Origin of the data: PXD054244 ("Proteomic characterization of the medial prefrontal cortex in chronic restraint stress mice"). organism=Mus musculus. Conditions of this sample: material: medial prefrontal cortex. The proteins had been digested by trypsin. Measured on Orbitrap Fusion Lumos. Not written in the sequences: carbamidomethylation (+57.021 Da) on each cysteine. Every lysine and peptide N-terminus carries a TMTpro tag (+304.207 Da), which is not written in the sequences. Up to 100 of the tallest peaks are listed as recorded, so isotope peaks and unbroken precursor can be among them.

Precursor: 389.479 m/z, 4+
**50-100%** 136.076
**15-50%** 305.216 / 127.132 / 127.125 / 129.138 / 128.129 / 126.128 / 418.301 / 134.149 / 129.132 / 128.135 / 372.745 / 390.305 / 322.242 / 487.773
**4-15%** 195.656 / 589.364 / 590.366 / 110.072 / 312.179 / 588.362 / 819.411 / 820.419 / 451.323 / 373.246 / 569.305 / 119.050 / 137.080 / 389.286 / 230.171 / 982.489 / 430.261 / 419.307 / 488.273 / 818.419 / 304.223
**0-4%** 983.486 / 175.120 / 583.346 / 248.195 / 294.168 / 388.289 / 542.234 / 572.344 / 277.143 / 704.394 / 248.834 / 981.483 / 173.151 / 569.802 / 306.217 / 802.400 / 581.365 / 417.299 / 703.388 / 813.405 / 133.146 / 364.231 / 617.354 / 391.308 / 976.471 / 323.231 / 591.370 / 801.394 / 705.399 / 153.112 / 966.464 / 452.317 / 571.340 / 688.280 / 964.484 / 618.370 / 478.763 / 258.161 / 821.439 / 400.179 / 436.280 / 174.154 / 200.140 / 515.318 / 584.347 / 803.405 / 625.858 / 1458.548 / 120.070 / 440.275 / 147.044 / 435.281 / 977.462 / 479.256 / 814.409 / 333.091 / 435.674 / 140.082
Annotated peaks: 110.072: imm. H; 126.128: reporter ion; 127.125: reporter ion; 127.132: reporter ion; 128.129: reporter ion; 128.135: reporter ion; 129.132: reporter ion; 129.138: reporter ion; 133.146: reporter ion; 134.149: reporter ion; 136.076: imm. Y; 137.080: imm. Y 13C; 248.834: y3³⁺; 294.168: internal HR; 305.216: tag ion; 306.217: tag ion 13C; 364.231: y3-NH3²⁺; 372.745: y3²⁺; 373.246: y3²⁺ 13C; 418.301: b1; 419.307: b1 13C; 430.261: y4²⁺; 451.323: y1; 479.256: y5-NH3²⁺; 487.773: y5²⁺; 488.273: y5²⁺ 13C; 569.305: y6²⁺; 569.802: y6²⁺ 13C; 581.365: b2
Peptide call: IYDDHRK - 98%
Mods: only the fixed ones | Molecular formula: C57[13C]14H113N15[15N]4O19 | Explained intensity: 72% | Cleavages seen: 5 of 6 | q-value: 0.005 | Observed mass: 1553.887 Da